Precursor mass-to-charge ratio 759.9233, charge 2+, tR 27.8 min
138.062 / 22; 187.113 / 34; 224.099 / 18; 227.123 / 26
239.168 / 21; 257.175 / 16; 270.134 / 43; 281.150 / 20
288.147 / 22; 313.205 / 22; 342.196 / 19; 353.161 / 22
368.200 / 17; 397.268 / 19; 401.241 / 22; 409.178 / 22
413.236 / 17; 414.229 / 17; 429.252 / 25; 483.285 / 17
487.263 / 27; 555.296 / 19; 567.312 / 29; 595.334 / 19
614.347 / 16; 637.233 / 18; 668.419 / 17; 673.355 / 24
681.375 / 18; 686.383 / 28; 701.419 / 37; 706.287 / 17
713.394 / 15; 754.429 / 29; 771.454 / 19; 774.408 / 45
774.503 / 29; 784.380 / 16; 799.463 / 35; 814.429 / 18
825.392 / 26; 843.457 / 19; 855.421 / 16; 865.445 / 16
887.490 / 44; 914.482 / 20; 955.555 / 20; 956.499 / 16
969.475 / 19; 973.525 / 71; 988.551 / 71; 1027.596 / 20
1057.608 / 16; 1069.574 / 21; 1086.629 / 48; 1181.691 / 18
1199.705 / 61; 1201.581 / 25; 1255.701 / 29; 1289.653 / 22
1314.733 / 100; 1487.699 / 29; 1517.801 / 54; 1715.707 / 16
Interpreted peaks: [(401.241, "b4"), (701.419, "b7 +AKT"), (973.525, "b10 +ASN"), (487.263, "b10 2+"), (1086.629, "b11 +I"), (1199.705, "b12 +I"), (1314.733, "b13 +D"), (956.499, "b10-NH3"), (1069.574, "b11-NH3"), (1181.691, "b12-H2O")]
Candidate sequences:
  SSILAKTASNIIDVS (probable)
PTMs: none | Theoretical neutral mass: 1517.8301 Da | Mass error: +1.3 ppm | Backbone bonds with an ion: 6 of 14 | Organism: Homo sapiens | Neutral mass: 1517.832 Da | Residues the ladder does not order: S1-L4, A5-T7, A8-N10, V14-S15

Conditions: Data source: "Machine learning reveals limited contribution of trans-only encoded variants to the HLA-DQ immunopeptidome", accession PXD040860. The biological material was derived from Homo sapiens. Sample details: run type: fraction series; strain: IHW09052; material: HLA-homozygous B lymphoblastoid cells; medium: RPMI with 15% fetal bovine serum and sodium pyruvate; extract: HLA-DQ-bound peptides (SPVL3 antibody affinity eluate); fraction: RP-HPLC fraction 23. Digestion protocol: none (no protease). For these measurements the instrument was TripleTOF 5600.